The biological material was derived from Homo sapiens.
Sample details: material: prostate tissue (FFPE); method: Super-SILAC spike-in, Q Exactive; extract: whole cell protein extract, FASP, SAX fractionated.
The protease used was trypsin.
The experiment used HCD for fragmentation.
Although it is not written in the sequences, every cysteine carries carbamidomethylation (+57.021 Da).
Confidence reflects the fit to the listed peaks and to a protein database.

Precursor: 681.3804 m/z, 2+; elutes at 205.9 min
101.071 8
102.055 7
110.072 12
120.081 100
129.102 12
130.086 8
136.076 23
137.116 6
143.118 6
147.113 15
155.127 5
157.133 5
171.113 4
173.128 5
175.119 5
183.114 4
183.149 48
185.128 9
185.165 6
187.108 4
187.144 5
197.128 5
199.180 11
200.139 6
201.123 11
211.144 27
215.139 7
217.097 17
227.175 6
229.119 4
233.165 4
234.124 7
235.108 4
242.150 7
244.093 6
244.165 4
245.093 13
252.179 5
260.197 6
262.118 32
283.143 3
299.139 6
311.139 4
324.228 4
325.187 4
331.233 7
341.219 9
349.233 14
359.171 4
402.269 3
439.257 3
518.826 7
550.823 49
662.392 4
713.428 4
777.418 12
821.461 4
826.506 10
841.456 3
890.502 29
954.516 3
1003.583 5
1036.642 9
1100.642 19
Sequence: FNPILDM(ox)LAALK
Probability correct: 99%
Other contenders: none
Chemical formula: C63H104N14O17S
Protein: Phosphorylase b kinase regulatory subunit beta (PHKB, Q93100)
Organism: Homo sapiens
What each peak is: 120.08 imm. F, 129.10 y1-H2O, 130.09 y1-NH3, 147.11 y1, 157.13 int. LA-CO, 183.15 int. PI-CO, 185.13 int. LA, 199.18 int. IL-CO, 201.12 int. LD-CO, 211.14 int. PI, 227.18 int. IL, 229.12 int. LD, 234.12 a2, 245.09 b2-NH3, 260.20 y2, 262.12 b2, 324.23 int. PIL, 325.19 int. NPI, 331.23 y3, 359.17 b3, 402.27 y4, 439.26 int. PILD, 518.83 y10-CH4SO^2, 550.82 y10^2, 662.39 y6, 777.42 y7, 826.51 y8-CH4SO, 890.50 y8, 1003.58 y9, 1036.64 y10-CH4SO, 1100.64 y10